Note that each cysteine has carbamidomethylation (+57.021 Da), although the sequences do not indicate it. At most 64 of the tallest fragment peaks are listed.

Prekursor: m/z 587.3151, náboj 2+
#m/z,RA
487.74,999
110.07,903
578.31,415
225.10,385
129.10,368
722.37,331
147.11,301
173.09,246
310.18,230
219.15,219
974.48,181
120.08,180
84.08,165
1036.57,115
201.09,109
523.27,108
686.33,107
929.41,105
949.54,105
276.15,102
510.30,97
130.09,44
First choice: HSKVPDSLYK (prob. 0.99)
PTMs: none
Mass error: -2.8 ppm
Intensity explained: 59%
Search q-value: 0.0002
Protein's organism: Pseudomonas putida
Observed mass: 1172.616 Da
Stretches of unproven order: K3-V4, P5-D6, S7-L8
Fragment annotation: 147.11 is y1 +K, 310.18 is y2 +Y, 510.30 is y4 +SL, 722.37 is y6 +PD, 949.54 is y8 +KV, 1036.57 is y9 +S, 225.10 is b2 +HS, 129.10 is y1-H2O, 130.09 is y1-NH3, 578.31 is precursor-H2O++, 84.08 is K-NH3 immonium, 110.07 is H immonium

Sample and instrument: The origin of the sample is Pseudomonas putida KT2440. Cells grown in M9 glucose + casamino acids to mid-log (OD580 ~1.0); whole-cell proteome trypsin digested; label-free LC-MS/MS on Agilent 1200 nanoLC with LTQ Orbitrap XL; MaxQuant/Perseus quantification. The sample: strain: PaW85 (KT2440 isogenic); material: whole cells; genotype: wild type; medium: M9 glucose + casamino acids; time: mid-log phase. For digestion, trypsin was used. Instrument | LTQ Orbitrap XL.